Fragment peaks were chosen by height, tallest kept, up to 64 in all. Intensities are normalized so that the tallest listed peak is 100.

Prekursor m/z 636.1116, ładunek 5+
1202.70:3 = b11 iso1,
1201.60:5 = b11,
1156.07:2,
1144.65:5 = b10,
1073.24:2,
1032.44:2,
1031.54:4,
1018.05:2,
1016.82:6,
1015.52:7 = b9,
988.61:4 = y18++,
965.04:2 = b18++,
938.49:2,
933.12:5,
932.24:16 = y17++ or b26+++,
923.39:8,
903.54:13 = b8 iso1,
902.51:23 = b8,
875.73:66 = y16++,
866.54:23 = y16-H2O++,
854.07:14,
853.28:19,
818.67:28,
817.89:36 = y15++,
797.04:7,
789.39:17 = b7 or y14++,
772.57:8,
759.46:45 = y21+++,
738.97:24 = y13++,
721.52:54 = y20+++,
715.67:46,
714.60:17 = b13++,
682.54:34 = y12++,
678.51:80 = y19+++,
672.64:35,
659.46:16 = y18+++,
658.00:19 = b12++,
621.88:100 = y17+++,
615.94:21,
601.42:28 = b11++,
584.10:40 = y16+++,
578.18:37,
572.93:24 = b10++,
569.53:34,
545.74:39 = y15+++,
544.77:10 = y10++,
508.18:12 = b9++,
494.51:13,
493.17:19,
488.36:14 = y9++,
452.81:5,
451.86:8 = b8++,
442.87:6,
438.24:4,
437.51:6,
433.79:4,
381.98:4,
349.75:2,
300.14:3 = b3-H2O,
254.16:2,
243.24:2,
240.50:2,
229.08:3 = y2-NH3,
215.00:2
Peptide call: STEDREALLEGLLDGTIDC[Carbamidomethyl]IATDHAPHAR
P(correct): 0.99
Modified residues: carbamidomethylation on C19; Calculated mass: 3175.5204 Da; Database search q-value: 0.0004; Protein: Dihydroorotase (pyrC, P65905); Residues whose order the peaks leave open: S1-L8, G15-T16, A21-R29

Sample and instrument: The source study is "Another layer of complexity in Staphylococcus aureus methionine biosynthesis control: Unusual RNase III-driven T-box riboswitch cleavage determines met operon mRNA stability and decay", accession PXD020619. The sample was obtained from Staphylococcus aureus subsp. aureus str. Newman. Glass-bead lysis, TCEP reduction, iodoacetamide alkylation, tryptic in-solution digest, C18 ZipTip desalting; nanoLC (20 cm C18, 180 min acetonitrile gradient) on Orbitrap Elite/Velos Pro, full scan at 60,000 resolution, top-20 CID MS/MS in ion trap. enzyme=trypsin. Fragment m/z values are accurate only to about 0.5.